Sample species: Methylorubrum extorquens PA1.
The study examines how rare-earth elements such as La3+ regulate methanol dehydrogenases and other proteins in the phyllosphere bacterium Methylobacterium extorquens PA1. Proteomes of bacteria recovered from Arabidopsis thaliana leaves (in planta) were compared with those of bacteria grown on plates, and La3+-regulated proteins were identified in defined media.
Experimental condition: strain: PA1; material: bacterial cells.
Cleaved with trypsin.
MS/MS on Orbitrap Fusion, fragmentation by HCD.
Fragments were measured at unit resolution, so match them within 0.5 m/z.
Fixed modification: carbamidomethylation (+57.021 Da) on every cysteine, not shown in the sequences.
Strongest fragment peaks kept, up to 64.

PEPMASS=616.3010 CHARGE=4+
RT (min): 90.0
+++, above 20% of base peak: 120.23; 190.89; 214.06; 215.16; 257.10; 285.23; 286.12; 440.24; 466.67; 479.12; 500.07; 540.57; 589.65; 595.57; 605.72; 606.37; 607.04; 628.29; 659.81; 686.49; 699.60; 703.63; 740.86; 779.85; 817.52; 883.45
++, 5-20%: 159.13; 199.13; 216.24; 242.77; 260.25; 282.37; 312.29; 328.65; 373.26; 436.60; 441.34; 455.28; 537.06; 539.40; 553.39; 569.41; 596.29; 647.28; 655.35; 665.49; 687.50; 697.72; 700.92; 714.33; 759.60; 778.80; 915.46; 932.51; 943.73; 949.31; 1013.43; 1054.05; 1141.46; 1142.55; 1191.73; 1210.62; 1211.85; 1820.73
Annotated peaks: 312.29 y2 +HR; 440.24 y3 +Q; 539.40 y4 +V; 686.49 y5 +F; 817.52 y6 +M; 932.51 y7 +D; 540.57 y8++ +F; 883.45 y14++; 589.65 y14+++; 665.49 y16+++ +LD; 1054.05 y17++ +L; 740.86 y18+++ +L; 628.29 b11++; 915.46 y7-NH3; 215.16 a2; 120.23 imm(F); 441.34 y3 13C; 687.50 y5 13C
Candidate: IELLLDHGSFEEFDMFVQHR, probability 0.99
Modifications: none | Molecular formula: C112H164N28O33S | Calculated monoisotopic mass: 2461.1736 Da | Mass error: +0.5 ppm | Share of listed intensity explained: 29% | Bond coverage: 12 of 19 | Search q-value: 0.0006 | Measured neutral mass: 2461.175 Da